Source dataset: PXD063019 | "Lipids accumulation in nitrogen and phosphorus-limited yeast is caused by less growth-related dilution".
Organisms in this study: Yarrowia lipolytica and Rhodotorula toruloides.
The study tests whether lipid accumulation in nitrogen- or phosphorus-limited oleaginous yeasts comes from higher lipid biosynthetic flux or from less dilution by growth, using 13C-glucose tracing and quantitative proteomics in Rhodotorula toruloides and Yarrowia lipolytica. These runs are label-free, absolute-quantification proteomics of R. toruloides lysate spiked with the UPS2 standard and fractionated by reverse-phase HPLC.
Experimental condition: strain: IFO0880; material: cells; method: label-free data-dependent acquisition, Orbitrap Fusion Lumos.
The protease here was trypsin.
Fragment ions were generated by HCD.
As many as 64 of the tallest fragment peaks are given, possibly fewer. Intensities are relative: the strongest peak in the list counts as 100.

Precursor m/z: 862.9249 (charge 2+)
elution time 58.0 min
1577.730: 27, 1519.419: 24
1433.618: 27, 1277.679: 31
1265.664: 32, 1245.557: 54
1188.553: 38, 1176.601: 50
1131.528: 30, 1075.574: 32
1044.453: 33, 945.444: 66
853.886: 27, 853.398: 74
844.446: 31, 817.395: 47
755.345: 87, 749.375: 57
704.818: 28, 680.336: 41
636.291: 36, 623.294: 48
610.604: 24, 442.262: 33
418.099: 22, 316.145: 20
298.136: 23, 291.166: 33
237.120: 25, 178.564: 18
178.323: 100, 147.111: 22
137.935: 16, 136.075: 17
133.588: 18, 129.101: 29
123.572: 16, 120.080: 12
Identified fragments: 636.291 [y6], 749.375 [y7 +L], 1075.574 [y10 +NVI], 1277.679 [y12 +TT], 1176.601 [b11], 844.446 [y8-18], 120.080 [immonium F]
Top candidate: GFDQTTNVILSGSTER (highly likely)
Elemental formula: C72H117N21O28; Calculated mass: 1723.8377 Da; Precursor mass error: -1.4 ppm; Matched intensity: 19%; Bond coverage: 5 of 15; Organism: Rhodotorula toruloides; Observed mass: 1723.835 Da; Order not shown by the fragments: G1-Q4, N7-I9, G12-R16